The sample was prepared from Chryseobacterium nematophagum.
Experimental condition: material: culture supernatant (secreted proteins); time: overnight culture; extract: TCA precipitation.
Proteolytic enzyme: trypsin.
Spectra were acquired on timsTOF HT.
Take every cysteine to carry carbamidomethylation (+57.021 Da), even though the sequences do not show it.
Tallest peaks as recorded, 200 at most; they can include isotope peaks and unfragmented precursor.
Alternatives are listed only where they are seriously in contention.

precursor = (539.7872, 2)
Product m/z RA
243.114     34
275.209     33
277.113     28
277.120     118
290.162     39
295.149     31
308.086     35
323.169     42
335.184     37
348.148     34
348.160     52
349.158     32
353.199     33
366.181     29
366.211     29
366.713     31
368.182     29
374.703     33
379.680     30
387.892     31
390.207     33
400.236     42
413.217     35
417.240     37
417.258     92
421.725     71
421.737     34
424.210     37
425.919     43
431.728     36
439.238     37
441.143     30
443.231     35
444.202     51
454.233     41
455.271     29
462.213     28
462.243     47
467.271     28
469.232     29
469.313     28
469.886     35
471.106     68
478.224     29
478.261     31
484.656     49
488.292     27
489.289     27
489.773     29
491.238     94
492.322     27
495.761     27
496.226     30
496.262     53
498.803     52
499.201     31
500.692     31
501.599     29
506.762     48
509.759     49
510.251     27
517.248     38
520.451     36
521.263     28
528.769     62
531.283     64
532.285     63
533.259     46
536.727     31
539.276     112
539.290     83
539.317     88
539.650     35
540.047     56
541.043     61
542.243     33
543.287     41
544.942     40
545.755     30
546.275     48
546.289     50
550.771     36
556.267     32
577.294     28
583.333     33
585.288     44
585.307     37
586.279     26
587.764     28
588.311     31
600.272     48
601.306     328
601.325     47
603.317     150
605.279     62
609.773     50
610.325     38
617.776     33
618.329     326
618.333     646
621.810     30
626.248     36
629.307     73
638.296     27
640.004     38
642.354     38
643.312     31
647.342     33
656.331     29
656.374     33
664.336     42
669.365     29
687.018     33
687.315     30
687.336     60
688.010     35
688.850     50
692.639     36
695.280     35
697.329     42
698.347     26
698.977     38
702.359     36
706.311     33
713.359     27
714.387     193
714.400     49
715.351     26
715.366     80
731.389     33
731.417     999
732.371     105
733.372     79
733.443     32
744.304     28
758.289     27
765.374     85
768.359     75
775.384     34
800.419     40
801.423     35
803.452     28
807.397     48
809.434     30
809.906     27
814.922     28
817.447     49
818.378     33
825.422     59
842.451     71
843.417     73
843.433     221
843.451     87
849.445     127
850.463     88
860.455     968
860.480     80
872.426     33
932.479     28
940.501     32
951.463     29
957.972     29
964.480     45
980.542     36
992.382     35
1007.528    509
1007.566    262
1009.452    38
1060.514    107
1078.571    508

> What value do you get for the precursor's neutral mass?
The expression (m/z − 1.00728) × 2 evaluates to 1077.560 Da.

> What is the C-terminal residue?
Lysine, written K.

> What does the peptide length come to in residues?
Peptide length = 9 residues.

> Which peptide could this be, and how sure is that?
AFELNSNRK (99%)

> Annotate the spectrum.
internal-FE (277.12), b3 (348.16), y6++ (366.21), y3 (417.26), y7-H2O++ (421.73), b4-H2O (443.23), y5-NH3 (601.31), y5 (618.33), y6-NH3 (714.39), y6 (731.42), y7-H2O (842.45), y7-NH3 (843.43), y7 (860.46), y8 (1007.53), prec (1078.57)

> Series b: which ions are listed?
b3.